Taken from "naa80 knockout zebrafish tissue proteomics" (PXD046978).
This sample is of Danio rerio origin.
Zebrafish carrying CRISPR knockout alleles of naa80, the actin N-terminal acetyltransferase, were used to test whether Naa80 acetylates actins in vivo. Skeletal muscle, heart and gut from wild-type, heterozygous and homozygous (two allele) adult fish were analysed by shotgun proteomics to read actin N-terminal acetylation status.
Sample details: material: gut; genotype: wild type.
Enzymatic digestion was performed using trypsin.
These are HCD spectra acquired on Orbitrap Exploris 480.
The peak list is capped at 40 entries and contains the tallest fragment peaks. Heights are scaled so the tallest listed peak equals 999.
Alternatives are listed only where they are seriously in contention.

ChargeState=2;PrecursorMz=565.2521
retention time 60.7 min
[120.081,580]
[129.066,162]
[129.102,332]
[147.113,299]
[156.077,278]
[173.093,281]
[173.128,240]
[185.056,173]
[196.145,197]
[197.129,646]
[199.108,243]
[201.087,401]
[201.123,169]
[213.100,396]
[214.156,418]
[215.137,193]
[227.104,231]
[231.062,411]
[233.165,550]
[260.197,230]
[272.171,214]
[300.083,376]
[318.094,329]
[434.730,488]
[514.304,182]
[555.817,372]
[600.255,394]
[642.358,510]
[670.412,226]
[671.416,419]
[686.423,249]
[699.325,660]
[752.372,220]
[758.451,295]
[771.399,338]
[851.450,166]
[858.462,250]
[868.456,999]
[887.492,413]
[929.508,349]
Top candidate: DDSIVC[Carbamidomethyl]NIGH [secure, 99%]
Theoretical neutral mass: 1128.4870 Da
Share of listed intensity explained: 20%
Cleavages seen: 6 of 9
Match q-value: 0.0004
Protein match: adenosylhomocysteinase (ahcy, Q803T5)
Location: 293-302
Specificity: one end was not made by the enzyme
Assignments:
[120.081,580] (unknown)
[129.066,162] (unknown)
[129.102,332] (unknown)
[147.113,299] (unknown)
[156.077,278] (y1)
[173.093,281] (unknown)
[173.128,240] (unknown)
[185.056,173] (unknown)
[196.145,197] (unknown)
[197.129,646] (unknown)
[199.108,243] (unknown)
[201.087,401] (unknown)
[201.123,169] (unknown)
[213.100,396] (y2)
[214.156,418] (unknown)
[215.137,193] (unknown)
[227.104,231] (unknown)
[231.062,411] (b2)
[233.165,550] (unknown)
[260.197,230] (unknown)
[272.171,214] (unknown)
[300.083,376] (b3-18)
[318.094,329] (b3)
[434.730,488] (unknown)
[514.304,182] (unknown)
[555.817,372] (unknown)
[600.255,394] (y5)
[642.358,510] (unknown)
[670.412,226] (unknown)
[671.416,419] (unknown)
[686.423,249] (unknown)
[699.325,660] (y6)
[752.372,220] (unknown)
[758.451,295] (unknown)
[771.399,338] (unknown)
[851.450,166] (unknown)
[858.462,250] (unknown)
[868.456,999] (unknown)
[887.492,413] (unknown)
[929.508,349] (unknown)